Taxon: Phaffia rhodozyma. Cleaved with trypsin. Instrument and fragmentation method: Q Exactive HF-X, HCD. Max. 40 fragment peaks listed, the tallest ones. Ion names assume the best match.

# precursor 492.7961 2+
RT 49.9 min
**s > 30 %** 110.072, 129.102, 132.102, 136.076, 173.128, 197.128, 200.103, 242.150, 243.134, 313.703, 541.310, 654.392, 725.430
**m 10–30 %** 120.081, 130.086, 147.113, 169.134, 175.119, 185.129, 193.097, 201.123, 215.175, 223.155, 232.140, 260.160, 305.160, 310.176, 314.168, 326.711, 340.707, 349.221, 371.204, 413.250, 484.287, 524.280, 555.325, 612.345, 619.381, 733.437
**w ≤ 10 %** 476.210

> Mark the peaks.
y(2)-NH3: 243.134
y(2)-H2O: 242.150
b(4): 541.310
b(6): 725.430
y(1): 132.102
b(5): 654.392
int K(gg)QI: 484.287
b(3): 413.250
y(2): 260.160
int K(gg)QIA: 555.325
y(3)-NH3: 314.168
b(4)-NH3: 524.280

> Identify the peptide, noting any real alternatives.
#1 LGK(gg)QIAQL: near certain, 99%

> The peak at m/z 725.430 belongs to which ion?
The signal at m/z 725.430 is annotated b(6): the first 6 residues (LGKQIA), charge 1+.

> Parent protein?
Coatomer subunit zeta (A0A0F7SVV9), residues 192 to 199.

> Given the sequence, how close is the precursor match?
The error is +1.3 ppm, given a calculated m/z of 492.7955.

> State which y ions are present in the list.
y1 and y2.